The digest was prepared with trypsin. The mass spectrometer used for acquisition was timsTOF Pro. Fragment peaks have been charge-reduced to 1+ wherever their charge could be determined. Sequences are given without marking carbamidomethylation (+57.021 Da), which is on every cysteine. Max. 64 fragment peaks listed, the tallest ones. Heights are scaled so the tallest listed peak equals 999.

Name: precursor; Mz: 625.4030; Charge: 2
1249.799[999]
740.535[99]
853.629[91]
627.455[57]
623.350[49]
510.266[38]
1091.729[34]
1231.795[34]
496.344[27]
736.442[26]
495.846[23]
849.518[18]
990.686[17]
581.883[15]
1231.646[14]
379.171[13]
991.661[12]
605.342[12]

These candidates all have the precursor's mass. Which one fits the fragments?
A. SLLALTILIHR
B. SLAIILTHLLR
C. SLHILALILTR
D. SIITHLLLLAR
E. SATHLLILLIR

E, SATHLLILLIR.

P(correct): 99%
Interpreted peaks: 379.171: b4-H2O | 495.846: y8^2 | 496.344: y8^2 iso1 | 510.266: b5 | 581.883: y10^2 | 605.342: b6-H2O | 623.350: b6 | 627.455: y5 | 736.442: b7 | 740.535: y6 | 849.518: b8 | 853.629: y7 | 990.686: y8 | 1091.729: y9 | 1249.799: precursor